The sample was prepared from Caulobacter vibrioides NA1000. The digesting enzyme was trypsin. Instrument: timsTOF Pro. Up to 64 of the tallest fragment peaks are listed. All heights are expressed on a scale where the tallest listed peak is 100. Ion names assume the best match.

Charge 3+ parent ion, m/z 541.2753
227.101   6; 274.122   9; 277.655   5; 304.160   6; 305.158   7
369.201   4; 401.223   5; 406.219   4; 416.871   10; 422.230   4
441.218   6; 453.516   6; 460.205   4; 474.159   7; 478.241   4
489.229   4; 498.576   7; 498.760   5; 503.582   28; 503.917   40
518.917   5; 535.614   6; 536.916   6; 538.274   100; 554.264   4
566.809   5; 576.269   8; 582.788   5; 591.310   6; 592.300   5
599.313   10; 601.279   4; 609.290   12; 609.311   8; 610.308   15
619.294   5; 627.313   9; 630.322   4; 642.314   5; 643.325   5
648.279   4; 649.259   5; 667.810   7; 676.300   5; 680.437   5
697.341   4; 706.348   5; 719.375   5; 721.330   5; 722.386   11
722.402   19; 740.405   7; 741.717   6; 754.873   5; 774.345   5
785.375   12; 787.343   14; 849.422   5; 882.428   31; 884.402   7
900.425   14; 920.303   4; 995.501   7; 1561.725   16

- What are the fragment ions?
  227.101 is int PE | 274.122 is int LC[Carbamidomethyl] | 304.160 is y2 | 305.158 is y5++ | 441.218 is y3 | 460.205 is int WLC[Carbamidomethyl] | 503.582 is y12+++ | 503.917 is y12+++ iso1 | 538.274 is y4 | 582.788 is y9-NH3++ | 591.310 is y5-H2O | 609.311 is y5 | 627.313 is b5 | 697.341 is y11-H2O++ | 706.348 is y11++ | 722.386 is b6-H2O | 722.402 is y6 | 740.405 is b6 | 754.873 is y12++ | 787.343 is int PETWLC[Carbamidomethyl] | 882.428 is y7 | 900.425 is b7 | 995.501 is y8

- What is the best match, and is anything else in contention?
  LPETWLC[Carbamidomethyl]LAPHER
Posterior probability: 0.99